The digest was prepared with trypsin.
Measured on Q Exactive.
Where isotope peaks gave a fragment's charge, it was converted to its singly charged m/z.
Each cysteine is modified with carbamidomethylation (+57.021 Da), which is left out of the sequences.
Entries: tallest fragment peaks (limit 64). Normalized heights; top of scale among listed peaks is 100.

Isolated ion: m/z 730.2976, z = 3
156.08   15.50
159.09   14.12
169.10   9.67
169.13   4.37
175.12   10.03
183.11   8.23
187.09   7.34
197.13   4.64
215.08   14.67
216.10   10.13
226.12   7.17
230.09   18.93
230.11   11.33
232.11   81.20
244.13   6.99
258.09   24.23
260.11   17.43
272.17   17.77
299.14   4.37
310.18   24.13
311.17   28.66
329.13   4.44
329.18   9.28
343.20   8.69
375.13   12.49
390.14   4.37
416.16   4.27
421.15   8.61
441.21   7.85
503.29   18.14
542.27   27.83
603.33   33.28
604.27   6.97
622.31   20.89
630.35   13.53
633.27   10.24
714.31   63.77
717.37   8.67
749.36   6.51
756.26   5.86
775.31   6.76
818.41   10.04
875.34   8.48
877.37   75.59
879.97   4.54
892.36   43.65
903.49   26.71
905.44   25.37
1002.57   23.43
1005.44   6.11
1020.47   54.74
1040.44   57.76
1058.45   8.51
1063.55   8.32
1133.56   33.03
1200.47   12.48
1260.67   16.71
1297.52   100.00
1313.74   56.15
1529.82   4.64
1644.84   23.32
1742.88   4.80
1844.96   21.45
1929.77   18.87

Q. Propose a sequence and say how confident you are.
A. CVDKTQCPCYYGDTMYK (near certain)

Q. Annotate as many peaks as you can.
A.
ion	m/z
internal CP-CO	230.09
internal TQ	230.11
a2	232.11
internal DK	244.13
internal CP	258.09
b2	260.11
y2	310.18
b3	375.13
internal TQC	390.14
internal PCY	421.15
y3	441.21
y4	542.27
b5	604.27
y6	714.31
b7-NH3	875.34
y7	877.37
b7	892.36
y8	1040.44
y9	1200.47
y10	1297.52
y15	1929.77

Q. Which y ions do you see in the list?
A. y2, y3, y4, y6, y7, y8, y9, y10 and y15.

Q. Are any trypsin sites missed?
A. 1 altogether: after K4.

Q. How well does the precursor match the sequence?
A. Expected m/z 730.2984; deviation -1.1 ppm.